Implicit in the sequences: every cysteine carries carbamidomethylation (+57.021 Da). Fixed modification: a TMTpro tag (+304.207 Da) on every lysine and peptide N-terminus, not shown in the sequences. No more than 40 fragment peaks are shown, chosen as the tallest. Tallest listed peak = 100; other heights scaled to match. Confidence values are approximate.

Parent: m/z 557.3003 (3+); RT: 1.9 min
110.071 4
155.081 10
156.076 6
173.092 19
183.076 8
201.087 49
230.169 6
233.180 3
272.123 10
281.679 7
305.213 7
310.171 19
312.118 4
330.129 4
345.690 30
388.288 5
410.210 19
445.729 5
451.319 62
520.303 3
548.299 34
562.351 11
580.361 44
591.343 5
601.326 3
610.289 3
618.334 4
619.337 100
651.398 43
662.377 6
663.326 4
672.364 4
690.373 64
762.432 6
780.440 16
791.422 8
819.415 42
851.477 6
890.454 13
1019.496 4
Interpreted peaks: 451.319 = y1 | 580.361 = y2 | 651.398 = y3 | 780.440 = y4 | 851.477 = y5 | 548.299 = b3 | 619.337 = b4 | 690.373 = b5 | 819.415 = b6 | 890.454 = b7 | 1019.496 = b8 | 562.351 = y2-H2O | 281.679 = y2-H2O(2+) | 762.432 = y4-H2O | 601.326 = b4-H2O | 672.364 = b5-H2O | 520.303 = a3 | 591.343 = a4 | 662.377 = a5 | 791.422 = a6 | 173.092 = internal-EA-CO | 183.076 = internal-EA-H2O | 201.087 = internal-EA | 272.123 = internal-EAA | 312.118 = internal-EAE-H2O | 330.129 = internal-EAE | 305.213 = intact tag
Best match: GGEAAEAEAEK (99%)
Intensity explained: 83%; Cleavages seen: 8 of 10; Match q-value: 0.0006; Taxon: Homo sapiens

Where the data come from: The sample originates from Homo sapiens. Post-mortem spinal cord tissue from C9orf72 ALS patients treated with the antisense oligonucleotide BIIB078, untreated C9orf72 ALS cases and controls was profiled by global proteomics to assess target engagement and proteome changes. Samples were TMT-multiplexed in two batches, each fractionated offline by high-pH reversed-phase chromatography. Sample conditions: run type: fraction series; material: spinal cord tissue; extract: high-pH reversed-phase peptide fraction; fraction: 24. Protein digestion was performed with trypsin. Recorded with HCD fragmentation (instrument: Orbitrap Astral).